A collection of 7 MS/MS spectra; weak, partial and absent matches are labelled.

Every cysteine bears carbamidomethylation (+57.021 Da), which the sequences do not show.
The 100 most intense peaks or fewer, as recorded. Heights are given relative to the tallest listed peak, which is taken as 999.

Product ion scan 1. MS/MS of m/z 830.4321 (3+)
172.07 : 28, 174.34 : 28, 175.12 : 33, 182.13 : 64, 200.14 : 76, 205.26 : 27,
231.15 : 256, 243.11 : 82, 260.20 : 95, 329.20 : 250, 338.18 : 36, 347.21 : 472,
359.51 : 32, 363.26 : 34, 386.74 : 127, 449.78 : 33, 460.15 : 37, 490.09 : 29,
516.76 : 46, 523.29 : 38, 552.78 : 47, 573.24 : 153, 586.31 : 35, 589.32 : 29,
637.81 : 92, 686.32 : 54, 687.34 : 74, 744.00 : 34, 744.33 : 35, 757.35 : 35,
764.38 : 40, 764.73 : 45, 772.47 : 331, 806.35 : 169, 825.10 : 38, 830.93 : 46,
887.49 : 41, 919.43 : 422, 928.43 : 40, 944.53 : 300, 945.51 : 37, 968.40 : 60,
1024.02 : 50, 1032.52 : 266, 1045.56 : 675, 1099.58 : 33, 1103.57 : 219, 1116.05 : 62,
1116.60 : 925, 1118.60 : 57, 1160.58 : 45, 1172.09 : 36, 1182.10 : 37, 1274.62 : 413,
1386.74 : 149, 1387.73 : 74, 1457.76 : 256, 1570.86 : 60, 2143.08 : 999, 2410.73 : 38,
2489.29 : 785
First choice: KAFPSCDLIAGNVATGDGARDLIK 0.99
Molecular formula: C107H177N31O35S
Peak annotations: 2143.08 = y21+, 1116.60 = y11+, 2489.29 = precursor+, 1045.56 = y10+, 347.21 = b3+, 919.43 = b8+, 1274.62 = b12+, 772.47 = y7+, 944.53 = y9+, 1032.52 = b9+, 1457.76 = y15+, 329.20 = b3-H2O+, 1103.57 = b10+, 806.35 = b7+, 573.24 = int. PSCDL, 1386.74 = y14+, 386.74 = y7++, 260.20 = y2+, 637.81 = b12++, 243.11 = int. AGN, 200.14 = b2+, 687.34 = b13++, 182.13 = b2-H2O+, 1570.86 = y16+, 686.32 = int. PSCDLI, 516.76 = b9++, 1160.58 = b11+, 887.49 = y8+, 764.38 = b15-H2O++, 523.29 = y10++, 460.15 = int. PSCD, 1172.09 = b23++, 1099.58 = y11-NH3+, 172.07 = int. GN

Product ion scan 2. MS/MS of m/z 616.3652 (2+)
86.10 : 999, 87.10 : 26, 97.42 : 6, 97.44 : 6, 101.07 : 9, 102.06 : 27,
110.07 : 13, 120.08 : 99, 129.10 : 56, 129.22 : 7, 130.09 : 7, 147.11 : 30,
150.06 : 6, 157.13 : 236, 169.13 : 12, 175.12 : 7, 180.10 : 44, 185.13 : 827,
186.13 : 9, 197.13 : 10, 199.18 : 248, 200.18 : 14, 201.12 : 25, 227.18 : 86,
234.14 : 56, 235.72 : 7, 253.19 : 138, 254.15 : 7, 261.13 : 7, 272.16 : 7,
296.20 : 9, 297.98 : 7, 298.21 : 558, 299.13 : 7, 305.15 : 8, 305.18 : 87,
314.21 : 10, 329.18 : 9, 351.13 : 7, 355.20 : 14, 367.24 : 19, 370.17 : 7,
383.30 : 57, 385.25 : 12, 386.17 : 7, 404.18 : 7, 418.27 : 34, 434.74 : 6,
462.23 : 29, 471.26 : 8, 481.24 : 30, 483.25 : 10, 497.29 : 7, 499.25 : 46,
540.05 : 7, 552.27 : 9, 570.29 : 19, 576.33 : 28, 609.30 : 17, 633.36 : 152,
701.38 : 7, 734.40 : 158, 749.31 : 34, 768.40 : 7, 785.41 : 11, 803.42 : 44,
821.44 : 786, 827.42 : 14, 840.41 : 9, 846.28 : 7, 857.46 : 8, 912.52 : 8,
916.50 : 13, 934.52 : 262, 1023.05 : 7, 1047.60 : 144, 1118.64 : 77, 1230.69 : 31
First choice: IALISTGGTIASK 0.99
Molecular formula: C54H98N14O18
Peak annotations: 86.10 = immonium L/I, 185.13 = b2+, 821.44 = y9+, 298.21 = b3+, 934.52 = y10+, 199.18 = int. LI-CO, 157.13 = a2+, 734.40 = y8+, 633.36 = y7+, 1047.60 = y11+, 305.18 = y3+, 227.18 = int. LI, 1118.64 = y12+, 234.14 = y2+, 129.10 = y1-H2O+, 803.42 = y9-H2O+, 418.27 = y4+, 147.11 = y1+, 576.33 = y6+, 87.10 = immonium L/I isotope, 201.12 = int. IS, 200.18 = int. LI-CO isotope, 385.25 = int. ALIS, 329.18 = int. GGTI, 186.13 = b2+ isotope, 130.09 = y1-NH3+, 254.15 = int. GTI-H2O, 272.16 = int. GTI

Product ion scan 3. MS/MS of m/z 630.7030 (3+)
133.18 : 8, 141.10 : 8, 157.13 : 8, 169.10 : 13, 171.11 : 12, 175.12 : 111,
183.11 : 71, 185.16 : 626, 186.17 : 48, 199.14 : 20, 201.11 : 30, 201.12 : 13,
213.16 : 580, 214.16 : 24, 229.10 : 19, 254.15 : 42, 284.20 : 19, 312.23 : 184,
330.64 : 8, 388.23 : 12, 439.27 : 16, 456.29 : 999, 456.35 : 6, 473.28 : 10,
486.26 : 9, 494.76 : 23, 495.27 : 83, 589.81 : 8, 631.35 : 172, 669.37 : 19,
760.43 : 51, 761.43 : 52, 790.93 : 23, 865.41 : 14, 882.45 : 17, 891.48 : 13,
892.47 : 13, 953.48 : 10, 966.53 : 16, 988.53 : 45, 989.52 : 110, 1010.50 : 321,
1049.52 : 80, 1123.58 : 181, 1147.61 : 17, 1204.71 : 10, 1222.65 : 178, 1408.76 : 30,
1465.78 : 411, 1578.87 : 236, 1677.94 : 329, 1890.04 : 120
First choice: LVVIGATNRPNAIDPALR 0.90
Molecular formula: C83H144N26O24
Peak annotations: 456.29 = y4+, 185.16 = a2+, 213.16 = b2+, 1465.78 = y14+, 1677.94 = y16+, 1578.87 = y15+, 312.23 = b3+, 175.12 = y1+, 186.17 = a2+ isotope, 1408.76 = y13+, 214.16 = b2+ isotope, 199.14 = int. VV, 669.37 = y12++, 966.53 = y9+, 439.27 = y4-NH3+, 169.10 = int. PA, 171.11 = int. IG, 141.10 = int. PA-CO

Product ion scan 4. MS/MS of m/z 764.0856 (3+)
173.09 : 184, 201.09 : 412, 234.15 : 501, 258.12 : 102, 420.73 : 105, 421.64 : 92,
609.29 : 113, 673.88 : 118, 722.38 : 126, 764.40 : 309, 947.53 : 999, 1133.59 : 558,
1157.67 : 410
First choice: TRLIESSASSTPLPKLNFNSK 0.90
Molecular formula: C100H168N28O33
Peak annotations: 947.53 = y8+, 1133.59 = b11+, 234.15 = y2+, 1157.67 = y10+, 722.38 = y6+, 609.29 = y5+, 420.73 = b8-H2O++

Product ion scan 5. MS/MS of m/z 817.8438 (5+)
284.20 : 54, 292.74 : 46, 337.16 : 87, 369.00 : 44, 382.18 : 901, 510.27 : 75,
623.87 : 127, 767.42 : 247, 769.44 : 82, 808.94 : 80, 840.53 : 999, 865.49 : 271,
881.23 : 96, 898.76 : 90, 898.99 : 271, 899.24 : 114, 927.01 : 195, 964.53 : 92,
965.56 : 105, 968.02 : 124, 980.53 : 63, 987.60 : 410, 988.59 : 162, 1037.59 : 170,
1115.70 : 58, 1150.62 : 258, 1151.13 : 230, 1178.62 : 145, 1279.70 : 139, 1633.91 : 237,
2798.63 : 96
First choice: AFYIAESGRPGPVLVDIPKDVQQATADMKFPDLIKVR 0.60
Peak annotations: 840.53 = y7+, 382.18 = b3+, 987.60 = y8+, 1150.62 = y20++, 767.42 = y13++, 623.87 = y10++, 980.53 = y17++, 1115.70 = y9+

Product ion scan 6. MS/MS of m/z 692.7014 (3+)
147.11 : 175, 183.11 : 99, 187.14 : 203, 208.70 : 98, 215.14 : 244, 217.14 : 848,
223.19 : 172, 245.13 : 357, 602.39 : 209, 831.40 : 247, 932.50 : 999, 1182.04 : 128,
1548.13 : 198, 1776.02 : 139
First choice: MLVDSLGDVTITNDGATILK 0.90
Molecular formula: C89H154N22O32S
Peak annotations: 932.50 = y9+, 217.14 = a2+, 245.13 = b2+, 831.40 = b8+, 215.14 = int. TI, 602.39 = y6+, 187.14 = y3++, 147.11 = y1+

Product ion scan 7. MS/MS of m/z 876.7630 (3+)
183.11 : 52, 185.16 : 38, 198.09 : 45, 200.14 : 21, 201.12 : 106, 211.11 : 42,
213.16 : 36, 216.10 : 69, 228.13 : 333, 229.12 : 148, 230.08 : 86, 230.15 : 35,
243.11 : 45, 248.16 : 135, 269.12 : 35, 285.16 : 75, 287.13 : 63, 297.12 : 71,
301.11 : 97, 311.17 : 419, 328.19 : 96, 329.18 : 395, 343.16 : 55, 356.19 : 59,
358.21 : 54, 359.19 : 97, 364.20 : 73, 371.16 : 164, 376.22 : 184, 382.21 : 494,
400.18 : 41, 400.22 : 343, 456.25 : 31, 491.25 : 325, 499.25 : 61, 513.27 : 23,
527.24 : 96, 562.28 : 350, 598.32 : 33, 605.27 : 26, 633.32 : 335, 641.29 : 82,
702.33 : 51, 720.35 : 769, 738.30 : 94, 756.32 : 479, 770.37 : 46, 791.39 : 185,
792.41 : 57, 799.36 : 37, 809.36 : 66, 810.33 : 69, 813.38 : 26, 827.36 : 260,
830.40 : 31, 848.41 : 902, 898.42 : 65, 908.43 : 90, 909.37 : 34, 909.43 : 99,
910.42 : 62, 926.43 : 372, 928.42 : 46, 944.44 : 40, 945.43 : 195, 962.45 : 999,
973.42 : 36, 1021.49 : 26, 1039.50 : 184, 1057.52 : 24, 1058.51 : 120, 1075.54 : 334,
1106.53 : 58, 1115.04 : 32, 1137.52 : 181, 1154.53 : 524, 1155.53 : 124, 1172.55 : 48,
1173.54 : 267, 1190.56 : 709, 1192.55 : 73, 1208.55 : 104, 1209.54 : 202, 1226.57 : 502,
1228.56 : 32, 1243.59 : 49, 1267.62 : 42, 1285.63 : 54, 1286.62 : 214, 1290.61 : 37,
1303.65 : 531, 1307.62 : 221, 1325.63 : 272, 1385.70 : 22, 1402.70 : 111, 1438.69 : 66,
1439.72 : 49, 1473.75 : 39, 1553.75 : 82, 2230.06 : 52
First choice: INTAPTGDGVNDAVIDLNGASAADQTK 0.99
Molecular formula: C108H178N32O44
Peak annotations: 962.45 = y10+, 848.41 = y9+, 720.35 = y7+, 1190.56 = y12+, 1303.65 = y13+, 1226.57 = b13+, 382.21 = b4-H2O+, 311.17 = b3-H2O+, 329.18 = b3+, 562.28 = y5+, 400.22 = b4+, 633.32 = y6+, 1075.54 = y11+, 228.13 = b2+, 491.25 = y4+, 1325.63 = b14+, 1173.54 = y12-NH3+, 1307.62 = b14-H2O+, 1286.62 = y13-NH3+, 1209.54 = b13-NH3+, 945.43 = y10-NH3+, 791.39 = y8+, 376.22 = y3+, 1137.52 = b12-H2O+, 371.16 = int. PTGD, 229.12 = int. ID, 248.16 = y2+, 1058.51 = y11-NH3+, 201.12 = int. ID-CO, 1208.55 = b13-H2O+, 909.43 = b10-NH3+, 301.11 = int. NDA, 359.19 = y3-NH3+, 328.19 = int. VID, 527.24 = int. PTGDGV, 230.08 = int. ND, 1553.75 = b16+, 285.16 = int. LNG, 216.10 = int. NT, 287.13 = int. NTA, 356.19 = int. LNGA, 1106.53 = y23-NH3++, 343.16 = int. DLN, 358.21 = y3-H2O+, 1285.63 = y13-H2O+, 1172.55 = y12-H2O+, 770.37 = b8+, 243.11 = int. NGA, 198.09 = int. NT-H2O, 211.11 = b2-NH3+, 944.44 = y10-H2O+, 1473.75 = y15+, 185.16 = int. VI-CO, 213.16 = int. VI, 230.15 = y2-H2O+, 269.12 = int. NTA-H2O, 598.32 = b6+, 1115.04 = y23++, 456.25 = int. IDLN, 830.40 = y9-H2O+, 1057.52 = y11-H2O+, 1385.70 = y14-NH3+, 200.14 = a2+

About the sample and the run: Sample species: Nitrososphaera viennensis EN76. The enzyme used for digestion was trypsin. Spectra were acquired on Q Exactive Plus. Fragments with a clear isotope pattern were recalculated as singly charged ions.